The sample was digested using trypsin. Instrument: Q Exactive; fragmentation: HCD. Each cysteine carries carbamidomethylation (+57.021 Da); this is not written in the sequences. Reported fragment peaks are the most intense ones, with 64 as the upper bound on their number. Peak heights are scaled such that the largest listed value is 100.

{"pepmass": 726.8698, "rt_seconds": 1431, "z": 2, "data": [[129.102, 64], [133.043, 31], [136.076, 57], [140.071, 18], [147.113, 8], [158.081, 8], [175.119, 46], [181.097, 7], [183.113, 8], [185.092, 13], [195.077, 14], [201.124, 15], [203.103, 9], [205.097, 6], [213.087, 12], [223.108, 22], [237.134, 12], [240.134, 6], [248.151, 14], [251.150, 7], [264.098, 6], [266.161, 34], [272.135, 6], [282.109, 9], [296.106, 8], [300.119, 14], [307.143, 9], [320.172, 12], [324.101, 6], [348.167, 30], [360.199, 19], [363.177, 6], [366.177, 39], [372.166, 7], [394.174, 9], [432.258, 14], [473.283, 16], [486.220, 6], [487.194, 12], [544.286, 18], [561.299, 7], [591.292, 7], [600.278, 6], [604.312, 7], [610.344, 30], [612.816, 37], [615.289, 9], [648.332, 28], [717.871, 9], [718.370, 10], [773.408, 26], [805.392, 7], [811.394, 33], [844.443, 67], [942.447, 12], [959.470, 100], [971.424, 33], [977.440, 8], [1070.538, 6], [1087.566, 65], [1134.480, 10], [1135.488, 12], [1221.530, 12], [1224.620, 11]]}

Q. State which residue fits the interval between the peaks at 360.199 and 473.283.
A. Measured gap 113.084 versus residue mass 113.084: a match to leucine or isoleucine (L/I).

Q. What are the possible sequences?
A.
1) EVHKDAYHIANR (prob. 99%)

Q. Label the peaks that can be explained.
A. 136.076 imm(Y), 175.119 y1+, 201.124 a2+, 237.134 int. VH, 251.150 int. HI, 266.161 int. HK, 272.135 y2-NH3+, 348.167 b3-H2O+, 360.199 y3+, 366.177 b3+, 372.166 int. AYH, 473.283 y4+, 487.194 int. DAYH, 544.286 y9++, 591.292 b5-H2O+, 610.344 y5+, 612.816 y10++, 717.871 precursor-H2O++, 718.370 precursor-H2O++ M+1, 773.408 y6+, 844.443 y7+, 942.447 y8-NH3+, 959.470 y8+, 1070.538 y9-NH3+, 1087.566 y9+, 1224.620 y10+

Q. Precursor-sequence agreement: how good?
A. That is an error of -1.3 ppm, since the calculated m/z is 726.8708.

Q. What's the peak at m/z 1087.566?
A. The peak at m/z 1087.566 comes from y9+, that is, the last 9 residues (KDAYHIANR), charge 1+.